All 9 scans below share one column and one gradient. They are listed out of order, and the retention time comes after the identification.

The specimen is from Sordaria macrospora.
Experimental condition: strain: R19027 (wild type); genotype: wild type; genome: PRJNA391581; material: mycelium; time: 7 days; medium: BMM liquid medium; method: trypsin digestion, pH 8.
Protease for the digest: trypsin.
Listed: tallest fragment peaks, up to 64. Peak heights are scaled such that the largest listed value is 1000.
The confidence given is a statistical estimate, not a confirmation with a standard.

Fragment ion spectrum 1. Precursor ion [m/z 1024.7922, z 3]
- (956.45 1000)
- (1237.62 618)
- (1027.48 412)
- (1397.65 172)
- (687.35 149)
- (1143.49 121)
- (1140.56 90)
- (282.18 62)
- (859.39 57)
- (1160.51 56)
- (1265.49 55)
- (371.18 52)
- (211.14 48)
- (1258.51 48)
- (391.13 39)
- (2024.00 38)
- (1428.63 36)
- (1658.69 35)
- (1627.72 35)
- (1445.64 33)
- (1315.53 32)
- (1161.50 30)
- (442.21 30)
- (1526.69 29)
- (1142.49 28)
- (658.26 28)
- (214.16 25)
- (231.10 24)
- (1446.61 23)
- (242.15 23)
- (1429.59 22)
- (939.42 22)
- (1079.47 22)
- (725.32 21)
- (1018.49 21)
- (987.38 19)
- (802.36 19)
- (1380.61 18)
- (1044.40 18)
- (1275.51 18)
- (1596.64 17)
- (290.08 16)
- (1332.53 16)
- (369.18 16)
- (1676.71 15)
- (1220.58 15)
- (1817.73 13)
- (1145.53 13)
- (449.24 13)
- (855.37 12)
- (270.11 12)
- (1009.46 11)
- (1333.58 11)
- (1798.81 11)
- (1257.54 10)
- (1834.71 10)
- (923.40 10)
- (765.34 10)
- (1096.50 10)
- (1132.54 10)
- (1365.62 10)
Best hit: QLESFHM[+15.9949]DGVN[+0.9840]GITEC[+57.0215]PIAPGDTFTYR - high, 95%
Peak annotations: y5 (687.35), y6 (802.36), y7 (859.39), y8 (956.45), y9 (1027.48), y10 (1140.56), y11 (1237.62), y12 (1397.65), y13 (1526.69), y14 (1627.72), b2 (242.15), b10 (1160.51), b11 (1275.51), b12 (1332.53), b13 (1445.64), y8-17 (939.42), y9-18 (1009.46), y11-17 (1220.58), y12-17 (1380.61), b6-17 (725.32), b8-17 (987.38), b9-17 (1044.40), b10-64 (1096.50), b10-18 (1142.49), b10-17 (1143.49), b11-18 (1257.54), b11-17 (1258.51), b12-17 (1315.53), b12-17^2 (658.26), b13-17 (1428.63), b14-17^2 (765.34), b15-17 (1658.69), b16-18 (1817.73), a2 (214.16), internal TE (231.10), internal PGD (270.11), internal PIA (282.18), internal EC[+57.0215] (290.08), internal C[+57.0215]PI (371.18), internal TEC[+57.0215] (391.13), internal C[+57.0215]PIA (442.21)
Eluted at 68.5 min

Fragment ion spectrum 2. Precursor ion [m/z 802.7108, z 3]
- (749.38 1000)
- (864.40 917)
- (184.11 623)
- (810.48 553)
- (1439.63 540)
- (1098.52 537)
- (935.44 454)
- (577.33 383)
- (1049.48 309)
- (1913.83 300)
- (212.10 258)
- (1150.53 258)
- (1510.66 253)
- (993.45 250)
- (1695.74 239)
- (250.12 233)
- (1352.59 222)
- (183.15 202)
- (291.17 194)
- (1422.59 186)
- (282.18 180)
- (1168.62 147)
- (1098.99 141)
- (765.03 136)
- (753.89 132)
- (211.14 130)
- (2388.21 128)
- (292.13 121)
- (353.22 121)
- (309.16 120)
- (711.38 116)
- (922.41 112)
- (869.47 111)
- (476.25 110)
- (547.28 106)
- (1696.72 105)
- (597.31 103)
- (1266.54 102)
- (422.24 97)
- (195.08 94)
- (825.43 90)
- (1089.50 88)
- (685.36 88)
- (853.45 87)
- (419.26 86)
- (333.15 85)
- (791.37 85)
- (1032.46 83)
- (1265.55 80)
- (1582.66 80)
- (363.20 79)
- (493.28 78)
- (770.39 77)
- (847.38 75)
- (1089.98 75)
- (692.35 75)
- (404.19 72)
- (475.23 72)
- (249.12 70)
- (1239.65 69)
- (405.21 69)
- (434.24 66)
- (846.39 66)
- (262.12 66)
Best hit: NPPLAAFNAASSDTNAN[+0.9840]GDGTKGSK - very high, 99%
Peak annotations: y3 (291.17), y4 (419.26), y6 (577.33), y7 (692.35), y8 (749.38), y9 (864.40), y10 (935.44), y11 (1049.48), y12 (1150.53), y13 (1265.55), y14 (1352.59), y15 (1439.63), y16 (1510.66), y17^2 (791.37), y18 (1695.74), y20 (1913.83), b2 (212.10), b3 (309.16), b4 (422.24), b5 (493.28), b7 (711.38), b8 (825.43), y9-18 (846.39), y9-17 (847.38), y11-17 (1032.46), y15-17 (1422.59), y23-17^2 (1089.50), b2-17 (195.08), b3-17 (292.13), b4-17 (405.21), b5-17 (476.25), b6-17 (547.28), a2 (184.11), internal PL-28 (183.15), internal PL (211.14), internal FN (262.12), internal PLA (282.18), internal AFN (333.15), internal PLAA (353.22), internal AAFN (404.19)
Eluted at 36.7 min

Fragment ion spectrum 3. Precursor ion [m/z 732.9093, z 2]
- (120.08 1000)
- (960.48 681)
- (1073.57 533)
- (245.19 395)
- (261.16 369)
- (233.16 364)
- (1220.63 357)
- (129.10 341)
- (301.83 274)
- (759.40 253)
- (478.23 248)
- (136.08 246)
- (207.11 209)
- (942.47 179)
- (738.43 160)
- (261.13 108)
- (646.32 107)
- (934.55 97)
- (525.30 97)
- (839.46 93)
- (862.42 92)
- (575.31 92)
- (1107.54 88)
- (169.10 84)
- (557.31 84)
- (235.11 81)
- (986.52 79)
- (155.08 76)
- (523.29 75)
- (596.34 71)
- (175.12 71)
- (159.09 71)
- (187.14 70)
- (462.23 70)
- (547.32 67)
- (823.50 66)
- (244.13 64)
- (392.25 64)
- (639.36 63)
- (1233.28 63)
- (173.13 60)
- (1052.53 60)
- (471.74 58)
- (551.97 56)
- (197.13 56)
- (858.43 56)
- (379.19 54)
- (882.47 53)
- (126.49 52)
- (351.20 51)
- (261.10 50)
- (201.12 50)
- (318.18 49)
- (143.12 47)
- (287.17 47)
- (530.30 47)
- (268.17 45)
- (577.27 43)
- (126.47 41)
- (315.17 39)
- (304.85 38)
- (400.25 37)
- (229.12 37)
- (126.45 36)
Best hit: SFKDPAIGSGIFLL - very high, 99%
Peak annotations: y2 (245.19), y3 (392.25), b2 (235.11), b4 (478.23), b6 (646.32), b7 (759.40), b10 (960.48), b11 (1073.57), b12 (1220.63), b10-18 (942.47), b10-18^2 (471.74), a2 (207.11), internal PA (169.10), internal IF-28 (233.16), internal KD (244.13), internal IF (261.16), internal GIF (318.18), F immonium (120.08)
Eluted at 87.7 min

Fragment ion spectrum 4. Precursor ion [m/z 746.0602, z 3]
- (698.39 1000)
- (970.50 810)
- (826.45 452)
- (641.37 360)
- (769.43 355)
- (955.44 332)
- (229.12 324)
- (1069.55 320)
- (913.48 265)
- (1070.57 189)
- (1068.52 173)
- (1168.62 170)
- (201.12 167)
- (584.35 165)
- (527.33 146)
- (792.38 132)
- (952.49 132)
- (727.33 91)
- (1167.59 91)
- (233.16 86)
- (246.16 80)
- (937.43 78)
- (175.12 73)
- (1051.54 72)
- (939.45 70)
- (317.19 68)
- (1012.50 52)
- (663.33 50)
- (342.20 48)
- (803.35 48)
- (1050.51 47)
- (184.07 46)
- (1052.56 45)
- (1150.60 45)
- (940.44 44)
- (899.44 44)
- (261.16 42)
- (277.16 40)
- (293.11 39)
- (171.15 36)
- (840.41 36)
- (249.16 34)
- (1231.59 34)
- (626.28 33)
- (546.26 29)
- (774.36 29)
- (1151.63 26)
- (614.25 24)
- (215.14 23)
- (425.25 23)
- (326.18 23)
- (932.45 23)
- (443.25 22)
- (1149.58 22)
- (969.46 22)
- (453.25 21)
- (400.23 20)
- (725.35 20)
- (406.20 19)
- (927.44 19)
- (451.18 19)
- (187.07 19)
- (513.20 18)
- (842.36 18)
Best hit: VELTGYEYIVVGSGAGGGPLAAR - very high, 99%
Peak annotations: y1 (175.12), y2 (246.16), y3 (317.19), y5 (527.33), y6 (584.35), y7 (641.37), y8 (698.39), y9 (769.43), y10 (826.45), y11 (913.48), y12 (970.50), b2 (229.12), b3 (342.20), b4 (443.25), b6 (663.33), b7 (792.38), b8 (955.44), b9 (1068.52), b10 (1167.59), y12-18 (952.49), y13-17 (1052.56), b7-18 (774.36), b8-18 (937.43), b9-18 (1050.51), b10-18 (1149.58), a2 (201.12), internal LT (215.14), internal YI-28 (249.16), internal YI (277.16), internal YE (293.11), internal EYI (406.20), internal TGYE (451.18), internal GYEY (513.20)
Eluted at 78.3 min

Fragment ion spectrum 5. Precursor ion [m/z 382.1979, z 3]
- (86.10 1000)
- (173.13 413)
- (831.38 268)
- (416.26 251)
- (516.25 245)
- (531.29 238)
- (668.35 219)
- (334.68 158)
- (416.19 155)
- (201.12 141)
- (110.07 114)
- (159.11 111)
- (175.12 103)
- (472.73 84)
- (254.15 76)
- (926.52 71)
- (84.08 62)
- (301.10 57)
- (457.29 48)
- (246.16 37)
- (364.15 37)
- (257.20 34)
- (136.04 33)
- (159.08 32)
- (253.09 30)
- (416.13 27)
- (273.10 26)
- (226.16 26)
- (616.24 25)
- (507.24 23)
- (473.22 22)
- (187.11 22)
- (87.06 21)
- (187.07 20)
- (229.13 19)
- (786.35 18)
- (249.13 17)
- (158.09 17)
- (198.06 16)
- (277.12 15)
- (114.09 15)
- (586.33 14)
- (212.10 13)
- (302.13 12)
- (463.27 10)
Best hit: ISLM[+31.9898]HDGLAR - high, 90%
Peak annotations: y1 (175.12), y2 (246.16), y4 (416.26), y5 (531.29), y6 (668.35), y6^2 (334.68), y7 (831.38), y7^2 (416.19), y8^2 (472.73), y9^2 (516.25), b2 (201.12), b7 (786.35), y1-17 (158.09), y2-17 (229.13), a2 (173.13), internal LM[+31.9898]-28 (249.13), internal HD (253.09), internal M[+31.9898]H-28 (273.10), internal LM[+31.9898] (277.12), internal M[+31.9898]H (301.10), internal SLM[+31.9898] (364.15), internal M[+31.9898]HD (416.13), L/I immonium (86.10), H immonium (110.07)
Eluted at 21.3 min

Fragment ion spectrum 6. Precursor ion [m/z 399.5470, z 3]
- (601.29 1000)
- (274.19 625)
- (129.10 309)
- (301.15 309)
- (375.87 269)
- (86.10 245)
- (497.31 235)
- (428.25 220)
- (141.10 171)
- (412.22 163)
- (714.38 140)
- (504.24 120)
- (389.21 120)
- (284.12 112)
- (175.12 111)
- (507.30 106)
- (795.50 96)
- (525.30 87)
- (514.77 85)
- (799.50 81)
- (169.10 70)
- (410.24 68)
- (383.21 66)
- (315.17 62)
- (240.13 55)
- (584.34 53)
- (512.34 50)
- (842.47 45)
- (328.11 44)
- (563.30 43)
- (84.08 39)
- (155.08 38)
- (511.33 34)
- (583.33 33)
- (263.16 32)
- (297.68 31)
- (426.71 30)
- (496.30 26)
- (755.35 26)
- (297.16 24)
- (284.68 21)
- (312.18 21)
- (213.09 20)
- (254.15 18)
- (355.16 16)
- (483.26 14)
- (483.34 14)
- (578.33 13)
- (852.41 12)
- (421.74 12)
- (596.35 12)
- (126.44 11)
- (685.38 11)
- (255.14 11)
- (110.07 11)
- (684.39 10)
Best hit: APGEKIPDDVR - very high, 99%
Peak annotations: y1 (175.12), y2 (274.19), y3 (389.21), y4 (504.24), y5 (601.29), y5^2 (301.15), y6 (714.38), y7 (842.47), y7^2 (421.74), y9^2 (514.77), y10^2 (563.30), y10^3 (375.87), b2 (169.10), b4 (355.16), b5 (483.26), b6-18 (578.33), a2 (141.10), internal PG (155.08), internal PD (213.09), internal PGE (284.12), internal GEK-18 (297.16), internal GEK (315.17), internal PDD (328.11), internal PGEK (412.22), internal GEKI (428.25), internal PGEKI (525.30), K-17 immonium (84.08), L/I immonium (86.10)
Eluted at 15.1 min

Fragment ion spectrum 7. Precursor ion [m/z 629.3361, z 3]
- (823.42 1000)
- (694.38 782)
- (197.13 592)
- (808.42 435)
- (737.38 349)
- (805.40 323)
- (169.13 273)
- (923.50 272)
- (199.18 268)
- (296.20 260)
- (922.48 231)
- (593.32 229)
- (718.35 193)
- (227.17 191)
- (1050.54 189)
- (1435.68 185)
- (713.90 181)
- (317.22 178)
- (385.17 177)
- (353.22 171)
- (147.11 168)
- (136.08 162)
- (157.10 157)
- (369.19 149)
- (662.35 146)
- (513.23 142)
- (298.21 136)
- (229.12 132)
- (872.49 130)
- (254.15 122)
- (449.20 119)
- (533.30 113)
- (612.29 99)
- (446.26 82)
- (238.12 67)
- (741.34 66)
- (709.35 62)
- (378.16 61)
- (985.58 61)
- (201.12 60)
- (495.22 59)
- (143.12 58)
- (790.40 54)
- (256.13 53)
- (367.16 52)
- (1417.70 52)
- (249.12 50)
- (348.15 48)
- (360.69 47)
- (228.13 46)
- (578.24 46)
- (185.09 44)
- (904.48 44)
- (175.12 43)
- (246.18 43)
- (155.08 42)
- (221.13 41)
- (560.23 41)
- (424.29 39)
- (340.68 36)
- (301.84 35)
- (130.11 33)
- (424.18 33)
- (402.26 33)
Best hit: GVPVVPGTEGAVETFEAVK - very high, 99%
Peak annotations: y1 (147.11), y2 (246.18), y3 (317.22), y4 (446.26), y5 (593.32), y6 (694.38), y7 (823.42), y10 (1050.54), b2 (157.10), b3 (254.15), b4 (353.22), y7-18 (805.40), y8-18 (904.48), y14-17 (1417.70), y14-17^2 (709.35), y16-17^2 (808.42), internal PG (155.08), internal VP-28 (169.13), internal VP (197.13), internal VE-28 (201.12), internal TF-28 (221.13), internal GAV (228.13), internal VE (229.12), internal PGT-18 (238.12), internal TF (249.12), internal PGT (256.13), internal VPV (296.20), internal FEA (348.15), internal ETF (378.16), internal PGTE (385.17), internal TFEA (449.20), internal PGTEGA (513.23)
Eluted at 68.7 min

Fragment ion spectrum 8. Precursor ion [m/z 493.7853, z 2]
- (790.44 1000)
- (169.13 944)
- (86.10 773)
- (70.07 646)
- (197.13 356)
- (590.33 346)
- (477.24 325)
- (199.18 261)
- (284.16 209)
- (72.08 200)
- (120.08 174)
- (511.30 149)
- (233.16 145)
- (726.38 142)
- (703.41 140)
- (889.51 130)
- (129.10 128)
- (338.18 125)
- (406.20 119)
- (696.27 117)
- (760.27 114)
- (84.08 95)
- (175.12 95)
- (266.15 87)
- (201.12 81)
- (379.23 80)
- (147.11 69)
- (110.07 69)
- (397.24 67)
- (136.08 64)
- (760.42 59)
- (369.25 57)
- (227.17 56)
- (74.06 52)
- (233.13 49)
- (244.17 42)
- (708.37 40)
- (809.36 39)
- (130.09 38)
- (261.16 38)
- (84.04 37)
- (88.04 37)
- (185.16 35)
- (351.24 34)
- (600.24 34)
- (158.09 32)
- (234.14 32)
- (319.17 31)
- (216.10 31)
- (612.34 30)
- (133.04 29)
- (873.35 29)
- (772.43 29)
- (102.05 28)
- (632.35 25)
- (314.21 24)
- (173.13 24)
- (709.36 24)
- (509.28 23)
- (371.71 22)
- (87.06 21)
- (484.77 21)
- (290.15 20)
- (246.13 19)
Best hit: PVSLLASSGR - very high, 99%
Peak annotations: y1 (175.12), y3 (319.17), y4 (406.20), y5 (477.24), y6 (590.33), y7 (703.41), y8 (790.44), y9 (889.51), b2 (197.13), b3 (284.16), b4 (397.24), y1-17 (158.09), y8-18 (772.43), b3-18 (266.15), b4-18 (379.23), a2 (169.13), a4 (369.25), internal SL-28 (173.13), internal LL-28 (199.18), internal SL (201.12), internal LL (227.17), internal SLL (314.21), P immonium (70.07), V immonium (72.08), L/I immonium (86.10)
Eluted at 28.9 min

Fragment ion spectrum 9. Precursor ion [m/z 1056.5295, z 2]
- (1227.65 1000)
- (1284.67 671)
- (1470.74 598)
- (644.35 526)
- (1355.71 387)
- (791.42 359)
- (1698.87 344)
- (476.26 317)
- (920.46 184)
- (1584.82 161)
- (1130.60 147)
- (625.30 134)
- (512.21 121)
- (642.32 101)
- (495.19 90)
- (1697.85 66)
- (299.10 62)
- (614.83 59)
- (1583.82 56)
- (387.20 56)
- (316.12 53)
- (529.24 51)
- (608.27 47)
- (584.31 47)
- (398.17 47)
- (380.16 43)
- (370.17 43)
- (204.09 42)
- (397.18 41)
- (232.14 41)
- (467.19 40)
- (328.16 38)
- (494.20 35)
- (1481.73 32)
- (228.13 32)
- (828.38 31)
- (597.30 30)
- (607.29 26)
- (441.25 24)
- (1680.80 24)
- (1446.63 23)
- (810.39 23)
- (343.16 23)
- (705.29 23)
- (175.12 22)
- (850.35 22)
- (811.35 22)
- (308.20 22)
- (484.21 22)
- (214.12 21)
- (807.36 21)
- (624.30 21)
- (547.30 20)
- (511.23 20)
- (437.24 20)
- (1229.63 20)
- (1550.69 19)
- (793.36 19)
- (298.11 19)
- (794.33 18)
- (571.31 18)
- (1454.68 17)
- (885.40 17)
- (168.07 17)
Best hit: SNGGVNIDAGPPIEFPAPFGR - very high, 99%
Peak annotations: y1 (175.12), y2 (232.14), y4 (476.26), y5 (547.30), y6 (644.35), y7 (791.42), y8 (920.46), y10 (1130.60), y11 (1227.65), y12 (1284.67), y13 (1355.71), y14 (1470.74), y15 (1583.82), y16 (1697.85), b4 (316.12), b6 (529.24), b7 (642.32), b9 (828.38), b10 (885.40), b4-18 (298.11), b4-17 (299.10), b5-18 (397.18), b5-17 (398.17), b6-18 (511.23), b6-17 (512.21), b7-18 (624.30), b7-17 (625.30), b9-17 (811.35), internal VN (214.12), internal NI (228.13), internal PPI (308.20), internal NGGV (328.16), internal NID (343.16), internal PPIE (437.24), internal PPIEF (584.31)
Eluted at 84.0 min